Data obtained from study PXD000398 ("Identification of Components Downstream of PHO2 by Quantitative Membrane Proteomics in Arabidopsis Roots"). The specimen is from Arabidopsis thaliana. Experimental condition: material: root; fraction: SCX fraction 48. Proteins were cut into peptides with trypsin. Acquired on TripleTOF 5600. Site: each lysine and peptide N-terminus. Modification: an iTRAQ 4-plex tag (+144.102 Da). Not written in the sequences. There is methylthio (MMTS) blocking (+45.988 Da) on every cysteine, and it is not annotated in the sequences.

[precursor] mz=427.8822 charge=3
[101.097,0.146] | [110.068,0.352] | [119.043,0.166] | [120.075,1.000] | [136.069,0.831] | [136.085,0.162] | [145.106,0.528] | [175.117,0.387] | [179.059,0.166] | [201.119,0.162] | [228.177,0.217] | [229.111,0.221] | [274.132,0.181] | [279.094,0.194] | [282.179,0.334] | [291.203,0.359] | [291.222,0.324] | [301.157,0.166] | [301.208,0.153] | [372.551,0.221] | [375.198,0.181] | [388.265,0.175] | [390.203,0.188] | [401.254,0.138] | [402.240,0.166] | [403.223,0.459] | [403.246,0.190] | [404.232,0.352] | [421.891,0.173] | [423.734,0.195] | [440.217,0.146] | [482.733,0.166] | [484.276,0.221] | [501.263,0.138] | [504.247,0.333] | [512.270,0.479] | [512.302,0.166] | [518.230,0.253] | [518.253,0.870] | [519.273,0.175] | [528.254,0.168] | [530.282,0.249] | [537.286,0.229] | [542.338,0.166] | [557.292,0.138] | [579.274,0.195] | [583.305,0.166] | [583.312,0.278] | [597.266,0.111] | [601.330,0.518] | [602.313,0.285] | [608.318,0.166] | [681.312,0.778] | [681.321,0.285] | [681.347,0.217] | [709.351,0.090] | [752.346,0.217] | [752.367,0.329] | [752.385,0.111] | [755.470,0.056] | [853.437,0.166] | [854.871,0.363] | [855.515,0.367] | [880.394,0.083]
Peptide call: HFTAYDLDR
Assignment confidence: almost certain
Mods: only the fixed ones | Calculated monoisotopic mass: 1280.6271 Da | Explained intensity: 23% | Cleavages seen: 5 of 8 | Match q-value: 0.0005 | Order not shown by the fragments: H1-T3, L7-D8
Ion assignments:
m/z 175.117: y1 +R
m/z 403.223: y3 +LD
m/z 518.253: y4 +D
m/z 681.321: y5 +Y
m/z 752.367: y6 +A
m/z 530.282: b3 +HFT
m/z 601.330: b4 +A
m/z 440.217: b6(2+) +YD
m/z 512.270: b3-18
m/z 583.312: b4-18